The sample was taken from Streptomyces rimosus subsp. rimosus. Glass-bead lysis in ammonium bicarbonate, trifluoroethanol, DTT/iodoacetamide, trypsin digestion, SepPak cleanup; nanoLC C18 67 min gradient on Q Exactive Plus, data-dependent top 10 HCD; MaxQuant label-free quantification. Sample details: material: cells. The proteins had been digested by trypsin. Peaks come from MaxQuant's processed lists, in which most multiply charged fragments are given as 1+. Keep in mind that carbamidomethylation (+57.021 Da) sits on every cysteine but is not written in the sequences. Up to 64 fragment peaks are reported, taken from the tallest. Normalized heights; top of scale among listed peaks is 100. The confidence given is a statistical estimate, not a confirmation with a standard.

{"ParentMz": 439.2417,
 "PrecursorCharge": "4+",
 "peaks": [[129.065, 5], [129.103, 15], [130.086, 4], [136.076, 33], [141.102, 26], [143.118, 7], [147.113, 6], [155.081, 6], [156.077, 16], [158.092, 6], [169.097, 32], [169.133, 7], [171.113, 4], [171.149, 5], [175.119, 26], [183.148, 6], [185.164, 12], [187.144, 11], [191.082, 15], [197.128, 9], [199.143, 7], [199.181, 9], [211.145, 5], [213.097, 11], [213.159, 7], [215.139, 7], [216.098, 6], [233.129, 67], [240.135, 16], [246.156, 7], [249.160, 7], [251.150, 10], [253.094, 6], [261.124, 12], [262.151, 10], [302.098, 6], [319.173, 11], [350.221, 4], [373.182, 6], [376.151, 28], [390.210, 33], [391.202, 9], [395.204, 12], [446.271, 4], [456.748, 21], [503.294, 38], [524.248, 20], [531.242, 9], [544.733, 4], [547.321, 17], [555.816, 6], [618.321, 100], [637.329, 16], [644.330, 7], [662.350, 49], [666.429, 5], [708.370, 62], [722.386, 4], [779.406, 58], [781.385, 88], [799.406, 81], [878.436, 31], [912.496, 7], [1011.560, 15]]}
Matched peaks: 158.092 y1-17, 175.119 y1, 246.156 y2, 302.098 int. DGE, 350.221 int. VLH, 391.202 y7-18(2+), 446.271 y4, 456.748 y8(2+), 531.242 b5, 547.321 y5, 555.816 y10(2+), 644.330 b6, 662.350 y6, 781.385 y7-18, 799.406 y7, 912.496 y8, 1011.560 y9
Peptide call: TKDGELVVLHDTSLAR 0.99
Theoretical neutral mass: 1752.9370 Da
Error: +0.4 ppm
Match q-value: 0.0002
Source protein: Glycerophosphoryl diester phosphodiesterase (ugpQ4, A0ABY3ZA53)
Organism: Streptomyces rimosus
Observed mass: 1752.938 Da
Residues whose order the peaks leave open: T1-E5, S13-L14